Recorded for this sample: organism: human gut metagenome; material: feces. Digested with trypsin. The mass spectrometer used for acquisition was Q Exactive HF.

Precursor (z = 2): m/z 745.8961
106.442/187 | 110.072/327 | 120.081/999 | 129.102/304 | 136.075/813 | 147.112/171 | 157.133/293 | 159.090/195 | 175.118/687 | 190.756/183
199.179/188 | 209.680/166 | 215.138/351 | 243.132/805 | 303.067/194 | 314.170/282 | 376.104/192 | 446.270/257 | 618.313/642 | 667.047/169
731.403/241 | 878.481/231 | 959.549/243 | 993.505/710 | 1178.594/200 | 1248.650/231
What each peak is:
175.118 y1 +R
446.270 y4 +SAI
618.313 y6 +GD
731.403 y7 +I
878.481 y8 +F
993.505 y9 +D
1248.650 y12 +AAI
243.132 b2 +IE
314.170 b3 +A
215.138 a2
120.081 imm F
Sequences that fit:
* IEAAIDFIGDSAIR (prob. 99%)
Calculated mass: 1489.7777 Da; Mass error: -0.0 ppm; Backbone bonds with an ion: 8 of 13; Order taken from the database: I1-E2, A4-I5, G9-D10, S11-I13